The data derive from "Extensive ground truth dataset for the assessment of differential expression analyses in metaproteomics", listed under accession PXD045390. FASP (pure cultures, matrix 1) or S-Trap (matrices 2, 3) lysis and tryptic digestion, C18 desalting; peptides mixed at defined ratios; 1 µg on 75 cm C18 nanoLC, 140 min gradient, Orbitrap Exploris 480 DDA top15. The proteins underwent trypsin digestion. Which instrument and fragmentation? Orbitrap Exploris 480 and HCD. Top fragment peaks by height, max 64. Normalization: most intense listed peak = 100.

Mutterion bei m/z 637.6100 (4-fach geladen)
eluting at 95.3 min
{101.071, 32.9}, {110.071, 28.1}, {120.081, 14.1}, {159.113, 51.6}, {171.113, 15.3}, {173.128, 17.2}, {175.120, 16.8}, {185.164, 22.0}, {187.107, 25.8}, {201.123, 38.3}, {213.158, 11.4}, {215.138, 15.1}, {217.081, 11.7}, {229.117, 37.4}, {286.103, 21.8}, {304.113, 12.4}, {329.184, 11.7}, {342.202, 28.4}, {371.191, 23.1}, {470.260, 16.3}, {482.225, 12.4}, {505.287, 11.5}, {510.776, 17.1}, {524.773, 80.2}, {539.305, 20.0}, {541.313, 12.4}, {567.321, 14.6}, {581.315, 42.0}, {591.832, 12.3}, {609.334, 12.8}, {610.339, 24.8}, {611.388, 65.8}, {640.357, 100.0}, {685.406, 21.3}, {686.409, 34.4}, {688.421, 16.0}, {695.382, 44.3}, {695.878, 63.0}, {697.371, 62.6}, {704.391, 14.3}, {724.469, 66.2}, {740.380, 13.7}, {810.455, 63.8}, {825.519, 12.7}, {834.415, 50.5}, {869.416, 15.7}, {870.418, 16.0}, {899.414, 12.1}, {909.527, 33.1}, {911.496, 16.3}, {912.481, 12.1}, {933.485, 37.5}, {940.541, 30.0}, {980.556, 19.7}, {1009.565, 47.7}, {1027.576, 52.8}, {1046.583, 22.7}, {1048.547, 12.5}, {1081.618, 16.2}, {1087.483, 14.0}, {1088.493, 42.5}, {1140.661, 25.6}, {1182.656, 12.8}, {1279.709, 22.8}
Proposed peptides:
#1 LRELVITDSIQPTTAVLSAHNIR, very high
PTMs: none | Formula: C111H191N33O35 | Calculated monoisotopic mass: 2546.4180 Da | Explained intensity: 65% | Bond coverage: 16 of 22 | Precursor neutral mass: 2546.411 Da | Residues whose order the peaks leave open: L1-V5, H20-I22
Assigned peaks:
- 101.071: Imm-Q
- 110.071: Imm-H
- 171.113: AV internal
- 173.128: SI-CO internal
- 175.120: y1
- 185.164: LV-CO internal
- 201.123: SI internal
- 213.158: LV internal
- 215.138: IT internal
- 217.081: TD internal
- 286.103: TDS-H2O internal
- 304.113: TDS internal
- 329.184: SIQ internal
- 342.202: ELV internal
- 371.191: PTTA internal
- 470.260: PTTAV internal
- 505.287: b9-H2O++
- 539.305: y4
- 541.313: y10++
- 591.832: y11++
- 610.339: y5
- 611.388: b5
- 640.357: y12++
- 695.382: y13-H2O++
- 695.878: y13-NH3++
- 697.371: y6
- 704.391: y13++
- 724.469: b6
- 810.455: y7
- 825.519: b7
- 909.527: y8
- 912.481: y17++
- 940.541: b8
- 980.556: y9
- 1009.565: b9-H2O
- 1027.576: b9
- 1081.618: y10
- 1140.661: b10
- 1182.656: y11
- 1279.709: y12